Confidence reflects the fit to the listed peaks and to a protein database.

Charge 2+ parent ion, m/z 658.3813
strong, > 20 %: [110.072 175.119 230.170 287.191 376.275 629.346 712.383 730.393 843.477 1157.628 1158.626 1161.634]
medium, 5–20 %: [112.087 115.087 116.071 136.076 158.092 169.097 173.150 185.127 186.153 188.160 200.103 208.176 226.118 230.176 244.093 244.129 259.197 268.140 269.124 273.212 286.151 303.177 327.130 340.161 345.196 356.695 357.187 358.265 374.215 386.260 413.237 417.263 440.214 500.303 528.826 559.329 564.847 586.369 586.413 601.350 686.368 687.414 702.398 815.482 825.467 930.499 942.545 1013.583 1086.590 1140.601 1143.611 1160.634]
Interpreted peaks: 175.12 = y1 +R, 303.18 = y2 +Q, 374.22 = y3 +A, 586.37 = y5 +LV, 687.41 = y6 +T, 930.50 = y8 +NE, 287.19 = b1 +(tmt)-G, 386.26 = b2 +V, 500.30 = b3 +N, 629.35 = b4 +E, 730.39 = b5 +T, 843.48 = b6 +L, 942.55 = b7 +V, 1013.58 = b8 +A, 158.09 = y1-NH3, 286.15 = y2-NH3, 357.19 = y3-NH3, 712.38 = b5-H2O, 825.47 = b6-H2O, 259.20 = a1, 358.27 = a2, 601.35 = a4, 702.40 = a5, 815.48 = a6, 200.10 = AQ internal, 244.09 = NE internal, 112.09 = immonium R-NH3, 230.17 = cleaved tag
First choice: (tmt)-GVNETLVAQR [firm]
Mods: a TMT 6/10/11-plex tag on the N-terminus
Monoisotopic mass: 1314.7459 Da
Mass error: +1.7 ppm
Source protein: Isoform 2 of RAB11-binding protein RELCH (RELCH, Q9P260-2)
Residues: 1028-1037
Organism: Homo sapiens
Precursor neutral mass: 1314.748 Da
Stretches of unproven order: none

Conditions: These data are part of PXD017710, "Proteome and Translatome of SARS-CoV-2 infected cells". This sample is of Homo sapiens origin. Recorded for this sample: run type: fraction series; material: cells; fraction: 3. Digested with trypsin. Run on Q Exactive HF, fragmented with HCD.